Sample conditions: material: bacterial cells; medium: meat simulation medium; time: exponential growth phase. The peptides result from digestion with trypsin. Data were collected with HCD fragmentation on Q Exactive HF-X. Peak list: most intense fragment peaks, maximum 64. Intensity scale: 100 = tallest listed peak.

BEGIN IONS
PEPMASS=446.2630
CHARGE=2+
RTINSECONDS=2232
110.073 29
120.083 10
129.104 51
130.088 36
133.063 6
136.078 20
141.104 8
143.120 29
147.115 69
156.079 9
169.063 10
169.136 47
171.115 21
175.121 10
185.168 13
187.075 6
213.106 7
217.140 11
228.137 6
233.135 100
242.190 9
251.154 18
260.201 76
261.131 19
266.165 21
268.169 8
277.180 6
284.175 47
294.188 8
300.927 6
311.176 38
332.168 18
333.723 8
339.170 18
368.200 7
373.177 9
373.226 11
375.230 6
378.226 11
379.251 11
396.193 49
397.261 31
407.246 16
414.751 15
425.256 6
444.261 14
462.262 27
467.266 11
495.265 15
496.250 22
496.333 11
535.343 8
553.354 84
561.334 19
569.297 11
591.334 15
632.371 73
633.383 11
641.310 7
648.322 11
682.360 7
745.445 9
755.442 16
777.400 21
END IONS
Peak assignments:
553.354 → y5+
147.115 → y1+
129.104 → y1-H2O+
396.193 → b5+
284.175 → y2+
311.176 → a4+
130.088 → y1-NH3+
397.261 → y3+
110.073 → H immonium
266.165 → y2-H2O+
339.170 → b4+
407.246 → int(GVIH)
495.265 → b6+
467.266 → a6+
496.333 → y4+
379.251 → y3-H2O+
169.063 → b2+
333.723 → y6++
368.200 → a5+
228.137 → int(GGL)
277.180 → y5++
Peptide: (pyro)-QGGLGVIHK
Probability: 0.99
Other contenders: nothing close
Matched intensity: 42%; Bonds covered: 7 of 8; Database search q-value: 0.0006; Stretches of unproven order: Q1-G2
Likely interfering peptide: M(ox)IAVSDLK/2 at m/z 446.75, with y2+ 260.201, b2+ 261.131, b3+ 332.168, y3+ 375.230, y4+ 462.262, y5+ 561.334, y6+ 632.371